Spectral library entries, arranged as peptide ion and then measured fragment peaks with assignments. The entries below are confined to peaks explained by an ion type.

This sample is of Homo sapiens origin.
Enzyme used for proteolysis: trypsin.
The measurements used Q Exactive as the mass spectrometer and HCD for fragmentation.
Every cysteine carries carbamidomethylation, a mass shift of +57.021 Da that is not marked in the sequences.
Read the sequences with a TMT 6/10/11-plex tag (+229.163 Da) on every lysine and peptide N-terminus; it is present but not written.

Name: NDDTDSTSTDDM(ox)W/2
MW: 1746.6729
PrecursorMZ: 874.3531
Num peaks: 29
159.092 999 imm W
199.071 43 int. DT-H2O
217.082 50 int. DT
230.170 324 tag ion
231.060 60 int. DD
288.134 186 y2-CH4SO
332.108 133 int. DDT
344.212 165 b1
403.160 329 y3-CH4SO
459.240 385 b2
518.186 119 y4-CH4SO
574.267 549 b3
675.313 130 b4
706.265 36 y6-CH4SO
790.341 758 b5
842.344 170 prec-CH4SO 2+
842.847 210 prec-CH4SO 2+ M+1
859.365 147 b6-H2O
877.371 169 b6
950.421 53 a7
960.412 52 b7-H2O
961.401 42 b7-NH3
978.421 126 b7
1047.433 42 b8-H2O
1065.446 123 b8
1281.526 126 b10
1396.557 108 b11
1397.556 130 b11 M+1
1479.593 52 b12-CH4SO
Confidence: 0.90

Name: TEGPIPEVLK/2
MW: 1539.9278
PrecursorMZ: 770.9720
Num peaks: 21
227.102 107 int. PE
230.170 999 tag ion
303.223 105 a1
326.171 103 int. PEV
331.218 241 b1
376.276 867 y1
432.266 121 a2
460.261 319 b2
489.360 234 y2
517.283 224 b3
588.426 163 y3
614.337 145 b4
699.425 493 a5
727.419 466 b5
761.964 92 prec-H2O 2+
814.525 782 y5
953.512 189 b7
1052.589 46 b8
1081.687 143 y8
1165.670 82 b9
1210.720 37 y9
Confidence: 0.99